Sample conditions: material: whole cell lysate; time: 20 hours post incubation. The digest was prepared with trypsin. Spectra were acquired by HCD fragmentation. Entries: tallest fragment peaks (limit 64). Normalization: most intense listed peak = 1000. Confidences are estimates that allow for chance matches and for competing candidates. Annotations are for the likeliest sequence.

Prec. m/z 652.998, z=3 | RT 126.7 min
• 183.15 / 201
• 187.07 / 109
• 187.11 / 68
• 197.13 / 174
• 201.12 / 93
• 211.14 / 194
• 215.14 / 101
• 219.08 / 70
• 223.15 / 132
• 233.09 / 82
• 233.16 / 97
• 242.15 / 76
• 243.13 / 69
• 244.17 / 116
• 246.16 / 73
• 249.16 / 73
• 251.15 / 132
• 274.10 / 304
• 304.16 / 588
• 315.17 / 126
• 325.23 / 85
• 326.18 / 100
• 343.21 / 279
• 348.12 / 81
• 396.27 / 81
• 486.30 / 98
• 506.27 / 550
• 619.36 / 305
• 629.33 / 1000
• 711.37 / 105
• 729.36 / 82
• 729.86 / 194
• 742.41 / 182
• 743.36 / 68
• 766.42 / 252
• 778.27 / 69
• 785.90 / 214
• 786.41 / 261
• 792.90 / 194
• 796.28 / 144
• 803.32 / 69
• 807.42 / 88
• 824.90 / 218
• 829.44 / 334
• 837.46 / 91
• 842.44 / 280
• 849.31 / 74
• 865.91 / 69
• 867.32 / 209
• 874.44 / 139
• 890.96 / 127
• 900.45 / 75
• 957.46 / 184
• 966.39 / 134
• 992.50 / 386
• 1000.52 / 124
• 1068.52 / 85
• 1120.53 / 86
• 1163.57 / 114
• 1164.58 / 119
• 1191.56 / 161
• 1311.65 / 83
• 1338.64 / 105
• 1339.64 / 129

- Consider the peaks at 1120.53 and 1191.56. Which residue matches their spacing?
  The two peaks differ by 71.03; this matches alanine (A), residue mass 71.04.

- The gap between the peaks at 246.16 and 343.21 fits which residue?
  Difference 97.05, in line with proline (P) (residue mass 97.05).

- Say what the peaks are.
  246.16 y2+ +AR | 343.21 y3+ +P | 506.27 y4+ +Y | 619.36 y5+ +I | 766.42 y6+ +F | 837.46 y7+ +A | 1000.52 y8+ +Y | 729.36 y12++ | 785.90 y13++ +I | 842.44 y14++ +I | 274.10 b3+ +SGE | 957.46 b9+ | 1120.53 b10+ +Y | 1191.56 b11+ +A | 1338.64 b12+ +F | 326.18 y3-NH3+ | 1163.57 a11+ | 786.41 y13++ 13C | 1164.58 a11+ 13C | 1339.64 b12+ 13C

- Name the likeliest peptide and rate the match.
  SGEIIGRDEYAFIYPAR
Conf.: 0.99
Lower-ranked matches: none

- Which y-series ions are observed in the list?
  y2, y3, y4, y5, y6, y7, y8, y12, y13 and y14.

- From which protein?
  UvrABC system protein B (uvrB, Q8KC79), residues 237 to 253.

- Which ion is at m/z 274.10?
  The peak at m/z 274.10 is the ion b3+, which here means the first 3 residues (SGE), charge 1+.